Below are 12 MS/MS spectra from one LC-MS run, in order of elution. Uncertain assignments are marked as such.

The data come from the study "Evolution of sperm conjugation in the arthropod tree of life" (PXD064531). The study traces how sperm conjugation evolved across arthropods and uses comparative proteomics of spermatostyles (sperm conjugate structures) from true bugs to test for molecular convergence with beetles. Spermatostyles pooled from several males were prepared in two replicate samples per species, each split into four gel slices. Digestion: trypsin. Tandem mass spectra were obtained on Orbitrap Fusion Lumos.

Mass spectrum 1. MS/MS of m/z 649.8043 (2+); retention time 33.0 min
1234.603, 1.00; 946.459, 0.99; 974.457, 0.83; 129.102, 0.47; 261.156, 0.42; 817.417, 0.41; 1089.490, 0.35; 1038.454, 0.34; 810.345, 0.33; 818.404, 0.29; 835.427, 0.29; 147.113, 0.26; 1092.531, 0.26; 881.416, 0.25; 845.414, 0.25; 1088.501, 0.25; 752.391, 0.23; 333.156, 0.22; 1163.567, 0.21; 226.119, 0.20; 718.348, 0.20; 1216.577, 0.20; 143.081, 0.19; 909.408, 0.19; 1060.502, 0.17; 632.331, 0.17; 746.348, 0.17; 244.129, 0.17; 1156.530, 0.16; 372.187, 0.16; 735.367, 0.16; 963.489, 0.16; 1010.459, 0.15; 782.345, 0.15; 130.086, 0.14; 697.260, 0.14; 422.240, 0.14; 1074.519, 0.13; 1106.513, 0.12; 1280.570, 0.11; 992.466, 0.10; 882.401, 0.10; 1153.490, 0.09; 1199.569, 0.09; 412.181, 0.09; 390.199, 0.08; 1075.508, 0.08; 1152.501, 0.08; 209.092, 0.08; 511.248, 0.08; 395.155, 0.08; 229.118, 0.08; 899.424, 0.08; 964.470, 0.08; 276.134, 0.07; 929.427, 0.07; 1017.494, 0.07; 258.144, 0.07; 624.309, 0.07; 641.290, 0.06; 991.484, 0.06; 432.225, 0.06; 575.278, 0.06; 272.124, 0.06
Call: not identified

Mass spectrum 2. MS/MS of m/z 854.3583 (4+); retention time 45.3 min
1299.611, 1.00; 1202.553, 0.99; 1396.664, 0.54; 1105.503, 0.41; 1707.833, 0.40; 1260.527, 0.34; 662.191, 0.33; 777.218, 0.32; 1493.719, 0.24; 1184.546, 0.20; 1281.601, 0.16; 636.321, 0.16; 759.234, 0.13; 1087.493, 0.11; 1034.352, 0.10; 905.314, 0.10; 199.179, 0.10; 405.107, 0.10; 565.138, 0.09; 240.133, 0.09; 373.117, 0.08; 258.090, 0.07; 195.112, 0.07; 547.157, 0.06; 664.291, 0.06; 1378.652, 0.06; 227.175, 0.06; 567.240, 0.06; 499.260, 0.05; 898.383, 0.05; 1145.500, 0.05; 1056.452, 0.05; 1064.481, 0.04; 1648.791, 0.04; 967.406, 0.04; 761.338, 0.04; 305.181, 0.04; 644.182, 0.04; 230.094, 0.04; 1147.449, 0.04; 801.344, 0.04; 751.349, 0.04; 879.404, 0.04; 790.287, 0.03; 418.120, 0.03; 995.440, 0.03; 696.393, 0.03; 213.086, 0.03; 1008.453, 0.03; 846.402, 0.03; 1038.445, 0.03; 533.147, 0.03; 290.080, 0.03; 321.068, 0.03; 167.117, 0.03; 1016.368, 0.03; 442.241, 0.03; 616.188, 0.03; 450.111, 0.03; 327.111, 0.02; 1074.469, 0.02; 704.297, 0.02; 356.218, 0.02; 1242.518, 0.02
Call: ILEKPDC[+57.0215]C[+57.0215]EDPC[+57.0215]C[+57.0215]EDPPPPPEQDHGHSAK - 99%
Mods: carbamidomethylation on C7, carbamidomethylation on C8, carbamidomethylation on C12 and carbamidomethylation on C13; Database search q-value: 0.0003; Protein match: Cytochrome c oxidase subunit (g.5564, A0A1B6EWI5)
Fragment ions: 167.12: internal PP-CO, 195.11: internal PP, 199.18: a2, 213.09: internal PD, 227.18: b2, 230.09: internal PC[+57.0215]-CO, 258.09: internal PC[+57.0215], 290.08: internal C[+57.0215]E, 305.18: y3, 321.07: internal C[+57.0215]C[+57.0215], 356.22: b3, 373.12: internal PDC[+57.0215], 405.11: internal C[+57.0215]ED, 418.12: internal PC[+57.0215]C[+57.0215], 442.24: y4, 450.11: internal C[+57.0215]C[+57.0215]E, 499.26: y5, 533.15: internal PDC[+57.0215]C[+57.0215], 565.14: internal DC[+57.0215]C[+57.0215]E, 567.24: internal PPEQD, 636.32: y6, 662.19: internal PDC[+57.0215]C[+57.0215]E, 664.29: internal PPPEQD, 696.39: b6, 704.30: internal PPEQDH, 751.35: y7, 777.22: internal PDC[+57.0215]C[+57.0215]ED, 879.40: y8, 1008.45: y9, 1087.49: y10-H2O, 1105.50: y10, 1145.50: b9, 1184.55: y11-H2O, 1202.55: y11, 1242.52: b10-H2O, 1260.53: b10, 1281.60: y12-H2O, 1299.61: y12, 1378.65: y13-H2O, 1396.66: y13, 1493.72: y14

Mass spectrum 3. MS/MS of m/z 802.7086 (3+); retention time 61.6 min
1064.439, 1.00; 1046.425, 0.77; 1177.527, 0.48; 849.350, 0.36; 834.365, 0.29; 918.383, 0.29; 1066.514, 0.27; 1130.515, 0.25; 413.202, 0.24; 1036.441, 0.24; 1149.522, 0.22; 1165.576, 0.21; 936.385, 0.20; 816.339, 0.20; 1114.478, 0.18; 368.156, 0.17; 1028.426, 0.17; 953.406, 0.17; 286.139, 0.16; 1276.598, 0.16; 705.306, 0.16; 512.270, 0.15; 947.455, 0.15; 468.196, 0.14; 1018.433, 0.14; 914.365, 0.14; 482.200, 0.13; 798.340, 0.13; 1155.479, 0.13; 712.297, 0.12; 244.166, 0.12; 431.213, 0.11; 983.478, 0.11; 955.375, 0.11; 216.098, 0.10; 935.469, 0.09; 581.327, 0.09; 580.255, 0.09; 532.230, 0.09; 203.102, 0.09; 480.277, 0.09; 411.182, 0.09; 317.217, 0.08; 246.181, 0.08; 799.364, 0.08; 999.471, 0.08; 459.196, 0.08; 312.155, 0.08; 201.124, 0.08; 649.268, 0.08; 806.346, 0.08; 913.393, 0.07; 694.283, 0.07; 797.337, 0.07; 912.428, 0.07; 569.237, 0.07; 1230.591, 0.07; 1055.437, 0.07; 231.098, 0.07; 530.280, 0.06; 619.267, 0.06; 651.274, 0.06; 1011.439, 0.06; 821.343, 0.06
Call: TEHTQN[+0.9840]HSQIVMAEAM[+15.9949]TYAVK - 50%; or TEHTQN[+0.9840]HSQIVM[+15.9949]AEAMTYAVK - 45%
Positional isomers that this scan does not fully resolve.
Protein match: Cytosol aminopeptidase (g.23098, A0A1B6G7K8)
Fragment ions (top candidate): 203.10: a2, 216.10: internal SQ, 231.10: b2, 246.18: y2, 317.22: y3, 368.16: b3, 480.28: y4, 482.20: internal HTQN[+0.9840], 580.26: b10-H2O++, 581.33: y5, 694.28: b6-H2O, 712.30: b6, 849.35: b7, 913.39: b16++, 918.38: b8-H2O, 936.39: b8, 999.47: y9, 1036.44: b18-H2O++, 1046.43: b9-H2O, 1064.44: b9, 1130.52: y10, 1149.52: a10, 1177.53: b10, 1276.60: b11

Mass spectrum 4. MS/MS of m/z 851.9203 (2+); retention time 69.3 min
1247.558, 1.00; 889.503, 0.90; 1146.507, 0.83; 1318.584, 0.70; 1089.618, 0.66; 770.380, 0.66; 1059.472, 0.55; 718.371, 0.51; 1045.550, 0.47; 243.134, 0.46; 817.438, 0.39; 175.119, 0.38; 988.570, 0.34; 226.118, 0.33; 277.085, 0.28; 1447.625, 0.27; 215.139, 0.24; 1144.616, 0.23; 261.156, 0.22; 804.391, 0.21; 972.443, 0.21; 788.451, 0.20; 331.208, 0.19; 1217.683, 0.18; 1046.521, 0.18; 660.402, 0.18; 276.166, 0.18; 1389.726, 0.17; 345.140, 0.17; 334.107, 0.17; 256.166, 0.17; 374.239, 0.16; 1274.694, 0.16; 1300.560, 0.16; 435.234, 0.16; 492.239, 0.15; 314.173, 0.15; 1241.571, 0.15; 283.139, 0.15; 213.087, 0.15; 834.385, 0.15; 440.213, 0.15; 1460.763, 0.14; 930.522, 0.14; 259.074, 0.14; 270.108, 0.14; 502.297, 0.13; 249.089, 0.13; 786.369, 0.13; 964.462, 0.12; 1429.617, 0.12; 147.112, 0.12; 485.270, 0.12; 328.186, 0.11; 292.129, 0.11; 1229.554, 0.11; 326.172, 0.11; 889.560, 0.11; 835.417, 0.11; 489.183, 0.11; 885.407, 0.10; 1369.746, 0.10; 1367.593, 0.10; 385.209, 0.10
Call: no reliable match

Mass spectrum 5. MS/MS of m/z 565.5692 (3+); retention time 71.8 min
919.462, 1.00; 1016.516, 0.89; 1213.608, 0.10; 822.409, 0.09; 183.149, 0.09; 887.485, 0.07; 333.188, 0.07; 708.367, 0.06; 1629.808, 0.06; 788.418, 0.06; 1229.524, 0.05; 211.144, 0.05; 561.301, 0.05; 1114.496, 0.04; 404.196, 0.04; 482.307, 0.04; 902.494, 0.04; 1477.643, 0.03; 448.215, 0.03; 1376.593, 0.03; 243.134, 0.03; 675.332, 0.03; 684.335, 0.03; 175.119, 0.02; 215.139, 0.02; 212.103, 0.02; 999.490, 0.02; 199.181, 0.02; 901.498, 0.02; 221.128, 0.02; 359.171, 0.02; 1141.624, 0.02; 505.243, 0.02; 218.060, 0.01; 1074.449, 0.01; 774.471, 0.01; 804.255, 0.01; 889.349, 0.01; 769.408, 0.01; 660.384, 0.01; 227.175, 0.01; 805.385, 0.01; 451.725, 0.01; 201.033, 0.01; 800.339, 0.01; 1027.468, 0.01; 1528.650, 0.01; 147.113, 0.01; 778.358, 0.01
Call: no confident match

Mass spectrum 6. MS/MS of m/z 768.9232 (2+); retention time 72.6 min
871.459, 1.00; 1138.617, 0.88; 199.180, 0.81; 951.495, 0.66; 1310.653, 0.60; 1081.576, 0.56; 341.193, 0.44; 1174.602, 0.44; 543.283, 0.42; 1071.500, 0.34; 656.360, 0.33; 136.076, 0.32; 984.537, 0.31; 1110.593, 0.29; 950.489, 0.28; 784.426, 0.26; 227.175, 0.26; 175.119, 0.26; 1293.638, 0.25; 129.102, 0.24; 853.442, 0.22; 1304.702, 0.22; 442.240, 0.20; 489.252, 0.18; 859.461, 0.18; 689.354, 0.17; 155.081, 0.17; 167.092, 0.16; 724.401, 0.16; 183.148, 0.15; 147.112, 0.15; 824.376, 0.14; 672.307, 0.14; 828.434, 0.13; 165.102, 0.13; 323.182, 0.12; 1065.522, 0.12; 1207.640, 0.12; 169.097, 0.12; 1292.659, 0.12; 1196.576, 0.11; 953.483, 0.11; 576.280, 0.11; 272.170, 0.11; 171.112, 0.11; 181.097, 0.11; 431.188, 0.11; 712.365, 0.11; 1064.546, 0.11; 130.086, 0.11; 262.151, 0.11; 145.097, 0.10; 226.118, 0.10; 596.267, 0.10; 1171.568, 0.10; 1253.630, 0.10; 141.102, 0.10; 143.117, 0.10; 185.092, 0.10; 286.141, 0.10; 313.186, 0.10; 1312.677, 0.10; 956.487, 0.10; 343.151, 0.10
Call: LLGDGPLSQLTTH[+57.0215]K - 90%
Mods: carbamidomethylation on H13; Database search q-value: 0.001; Protein match: Protein FAM154B (g.17427, A0A1B6FNK7)
Fragment ions: 129.10: y1-H2O, 130.09: y1-NH3, 143.12: internal LG-CO, 147.11: y1, 155.08: internal GP, 171.11: internal LG, 199.18: a2, 227.18: b2, 323.18: y2-H2O, 341.19: y2, 442.24: y3, 543.28: y4, 656.36: y5, 712.37: y13++, 784.43: y6, 853.44: y7-H2O, 871.46: y7, 984.54: y8, 1081.58: y9, 1138.62: y10, 1253.63: y11, 1292.66: y12-H2O, 1293.64: y12-NH3, 1310.65: y12

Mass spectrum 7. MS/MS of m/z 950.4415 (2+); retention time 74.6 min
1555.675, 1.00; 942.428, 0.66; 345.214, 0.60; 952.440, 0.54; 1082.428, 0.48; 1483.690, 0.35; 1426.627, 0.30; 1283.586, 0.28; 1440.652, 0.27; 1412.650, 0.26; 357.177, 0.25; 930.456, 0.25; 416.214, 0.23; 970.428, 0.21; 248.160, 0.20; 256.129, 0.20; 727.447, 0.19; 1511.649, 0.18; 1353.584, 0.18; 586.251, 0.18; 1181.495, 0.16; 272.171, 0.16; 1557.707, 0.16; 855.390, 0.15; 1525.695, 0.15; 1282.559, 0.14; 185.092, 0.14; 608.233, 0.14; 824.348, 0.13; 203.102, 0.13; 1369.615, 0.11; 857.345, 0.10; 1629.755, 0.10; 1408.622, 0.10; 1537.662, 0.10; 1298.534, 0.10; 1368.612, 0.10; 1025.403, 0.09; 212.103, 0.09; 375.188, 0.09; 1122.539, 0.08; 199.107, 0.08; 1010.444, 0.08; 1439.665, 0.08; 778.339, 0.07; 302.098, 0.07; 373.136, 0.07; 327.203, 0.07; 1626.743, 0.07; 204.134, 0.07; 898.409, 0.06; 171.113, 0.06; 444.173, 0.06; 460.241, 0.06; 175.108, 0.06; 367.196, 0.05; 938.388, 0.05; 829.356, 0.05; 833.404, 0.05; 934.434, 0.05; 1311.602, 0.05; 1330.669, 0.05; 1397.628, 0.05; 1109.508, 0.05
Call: not identified

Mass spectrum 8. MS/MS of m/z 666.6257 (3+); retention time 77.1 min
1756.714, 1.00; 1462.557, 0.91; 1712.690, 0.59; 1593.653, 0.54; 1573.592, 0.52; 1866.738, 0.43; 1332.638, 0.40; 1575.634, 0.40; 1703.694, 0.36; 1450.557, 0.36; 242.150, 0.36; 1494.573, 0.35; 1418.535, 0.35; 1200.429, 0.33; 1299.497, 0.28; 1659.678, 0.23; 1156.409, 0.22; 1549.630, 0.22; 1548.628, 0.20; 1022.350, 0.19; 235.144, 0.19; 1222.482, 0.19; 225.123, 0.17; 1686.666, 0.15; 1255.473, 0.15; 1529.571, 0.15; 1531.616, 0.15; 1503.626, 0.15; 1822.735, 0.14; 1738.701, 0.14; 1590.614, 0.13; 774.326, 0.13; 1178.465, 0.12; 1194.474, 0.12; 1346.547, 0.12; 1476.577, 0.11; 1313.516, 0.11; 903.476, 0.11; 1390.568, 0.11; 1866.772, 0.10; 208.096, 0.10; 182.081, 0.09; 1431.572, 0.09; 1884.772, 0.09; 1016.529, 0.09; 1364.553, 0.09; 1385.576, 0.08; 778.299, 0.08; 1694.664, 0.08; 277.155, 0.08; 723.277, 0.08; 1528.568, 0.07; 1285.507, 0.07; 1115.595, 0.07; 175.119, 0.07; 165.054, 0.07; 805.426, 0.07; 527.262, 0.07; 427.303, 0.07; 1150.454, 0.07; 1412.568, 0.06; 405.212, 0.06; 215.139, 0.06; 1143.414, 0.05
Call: LQYVGNEKPTC[+57.0215]YPDIY with a calcium ion in place of two protons (+37.947 Da) (unlocalised) - 40%
Fragment ions: 182.08: y1, 225.12: b2-NH3, 242.15: b2, 277.16: y2-H2O, 405.21: b3, 1194.47: y9, 1476.58: y12-H2O, 1494.57: y12, 1575.63: y13-H2O, 1593.65: y13, 1686.67: b14-NH3, 1703.69: b14, 1738.70: y14-H2O, 1756.71: y14, 1866.77: y15-H2O, 1884.77: y15

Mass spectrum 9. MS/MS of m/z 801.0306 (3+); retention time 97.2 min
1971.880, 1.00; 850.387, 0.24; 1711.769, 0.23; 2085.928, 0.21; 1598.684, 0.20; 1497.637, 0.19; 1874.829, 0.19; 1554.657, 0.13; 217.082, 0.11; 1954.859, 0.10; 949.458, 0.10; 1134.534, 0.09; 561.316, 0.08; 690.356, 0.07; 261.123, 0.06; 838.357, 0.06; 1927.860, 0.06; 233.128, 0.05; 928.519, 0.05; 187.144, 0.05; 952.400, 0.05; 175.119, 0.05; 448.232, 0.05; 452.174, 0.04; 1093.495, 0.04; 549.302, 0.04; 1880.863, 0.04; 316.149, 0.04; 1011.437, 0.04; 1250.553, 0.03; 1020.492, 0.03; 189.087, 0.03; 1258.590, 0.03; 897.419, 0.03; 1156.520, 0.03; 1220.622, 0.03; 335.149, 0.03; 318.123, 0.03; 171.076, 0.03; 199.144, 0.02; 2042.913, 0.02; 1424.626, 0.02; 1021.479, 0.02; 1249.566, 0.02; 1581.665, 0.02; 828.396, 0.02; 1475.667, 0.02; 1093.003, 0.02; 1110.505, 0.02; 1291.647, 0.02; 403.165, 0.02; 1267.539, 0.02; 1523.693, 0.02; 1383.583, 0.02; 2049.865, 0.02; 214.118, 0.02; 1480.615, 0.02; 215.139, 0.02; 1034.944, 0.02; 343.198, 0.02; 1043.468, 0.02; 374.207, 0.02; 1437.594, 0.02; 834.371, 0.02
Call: TDVNPYITPEDNAVC[+57.0215]ELIC[+57.0215]R + a sodium ion in place of a proton (+21.982 Da) (site open) - 90%
Protein match: Outer dense fiber protein 3 (g.15499, A0A1B6GHM7)
Fragment ions: 175.12: y1, 187.14: internal IT-CO, 189.09: a2, 214.12: internal VN, 215.14: internal IT, 217.08: b2, 233.13: internal PY-CO, 261.12: internal PY, 316.15: b3, 318.12: y2-NH3, 335.15: y2, 374.21: internal PYI, 403.17: internal C[+57.0215]EL, 448.23: y3, 561.32: y4, 690.36: y5, 850.39: y6, 949.46: y7, 1020.49: y8, 1043.47: y17++, 1093.00: y18++, 1134.53: y9, 1249.57: y10, 1267.54: b11, 1480.62: y12-NH3, 1497.64: y12, 1581.67: y13-NH3, 1598.68: y13, 1711.77: y14, 1874.83: y15, 1954.86: y16-NH3, 1971.88: y16, 2085.93: y17

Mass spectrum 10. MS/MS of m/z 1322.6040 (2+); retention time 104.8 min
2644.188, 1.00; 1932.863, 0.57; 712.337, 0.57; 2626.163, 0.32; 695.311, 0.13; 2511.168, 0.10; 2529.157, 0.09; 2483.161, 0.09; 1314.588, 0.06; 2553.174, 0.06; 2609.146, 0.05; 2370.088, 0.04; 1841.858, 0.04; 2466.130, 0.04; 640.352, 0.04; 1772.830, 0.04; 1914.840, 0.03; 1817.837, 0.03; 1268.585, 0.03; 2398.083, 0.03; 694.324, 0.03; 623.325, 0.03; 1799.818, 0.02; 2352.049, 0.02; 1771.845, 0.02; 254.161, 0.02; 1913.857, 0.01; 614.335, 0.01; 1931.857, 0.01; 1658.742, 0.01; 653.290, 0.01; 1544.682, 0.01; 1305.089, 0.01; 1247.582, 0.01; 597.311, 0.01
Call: not identified

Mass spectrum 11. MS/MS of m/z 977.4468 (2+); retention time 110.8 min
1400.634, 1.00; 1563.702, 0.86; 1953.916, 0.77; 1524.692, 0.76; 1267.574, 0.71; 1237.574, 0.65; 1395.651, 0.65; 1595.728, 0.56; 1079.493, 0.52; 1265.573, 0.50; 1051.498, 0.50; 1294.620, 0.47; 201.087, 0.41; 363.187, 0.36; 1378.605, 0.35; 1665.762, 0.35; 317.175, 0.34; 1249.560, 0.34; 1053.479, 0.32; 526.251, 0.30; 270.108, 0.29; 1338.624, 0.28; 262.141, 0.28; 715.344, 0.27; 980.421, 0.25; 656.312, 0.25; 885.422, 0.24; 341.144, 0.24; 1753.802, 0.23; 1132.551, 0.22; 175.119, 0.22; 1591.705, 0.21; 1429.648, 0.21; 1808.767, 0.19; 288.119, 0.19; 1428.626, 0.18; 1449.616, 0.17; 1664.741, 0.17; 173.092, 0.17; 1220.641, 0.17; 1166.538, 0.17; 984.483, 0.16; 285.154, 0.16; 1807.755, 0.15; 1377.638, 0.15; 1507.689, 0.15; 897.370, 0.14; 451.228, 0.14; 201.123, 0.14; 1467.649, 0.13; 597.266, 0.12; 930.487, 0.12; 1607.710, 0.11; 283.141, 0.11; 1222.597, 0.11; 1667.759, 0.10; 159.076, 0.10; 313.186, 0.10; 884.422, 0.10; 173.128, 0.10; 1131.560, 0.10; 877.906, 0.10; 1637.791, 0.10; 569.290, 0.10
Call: none found

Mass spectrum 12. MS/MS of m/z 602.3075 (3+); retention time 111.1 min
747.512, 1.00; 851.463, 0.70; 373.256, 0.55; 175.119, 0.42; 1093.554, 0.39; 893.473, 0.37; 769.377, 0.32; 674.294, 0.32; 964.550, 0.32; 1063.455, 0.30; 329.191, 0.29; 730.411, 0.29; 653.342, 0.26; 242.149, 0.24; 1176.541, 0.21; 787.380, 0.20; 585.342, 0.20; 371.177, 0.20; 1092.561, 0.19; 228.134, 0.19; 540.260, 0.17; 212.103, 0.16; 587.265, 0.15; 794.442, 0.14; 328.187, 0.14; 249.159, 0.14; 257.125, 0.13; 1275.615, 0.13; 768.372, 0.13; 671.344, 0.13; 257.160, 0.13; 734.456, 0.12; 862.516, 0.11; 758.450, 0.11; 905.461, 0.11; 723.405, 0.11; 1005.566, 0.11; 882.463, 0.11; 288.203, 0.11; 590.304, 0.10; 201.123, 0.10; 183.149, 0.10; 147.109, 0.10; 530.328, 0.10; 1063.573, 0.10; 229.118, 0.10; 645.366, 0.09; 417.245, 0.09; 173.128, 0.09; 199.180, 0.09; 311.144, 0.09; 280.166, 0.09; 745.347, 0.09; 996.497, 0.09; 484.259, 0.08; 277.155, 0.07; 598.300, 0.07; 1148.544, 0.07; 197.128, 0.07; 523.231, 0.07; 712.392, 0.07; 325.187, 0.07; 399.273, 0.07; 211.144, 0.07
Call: YLALC[+57.0215]GLGGILSC[+57.0215]GLTH - 90%
Mods: carbamidomethylation on C5 and carbamidomethylation on C13; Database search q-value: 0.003; Protein match: Phosphate carrier protein, mitochondrial (g.14642, A0A1B6FKJ6)
Fragment ions: 249.16: a2, 257.13: y2, 277.16: b2, 587.27: y5, 674.29: y6, 769.38: y7-H2O, 787.38: y7, 882.46: y8-H2O, 905.46: b9, 996.50: y10-H2O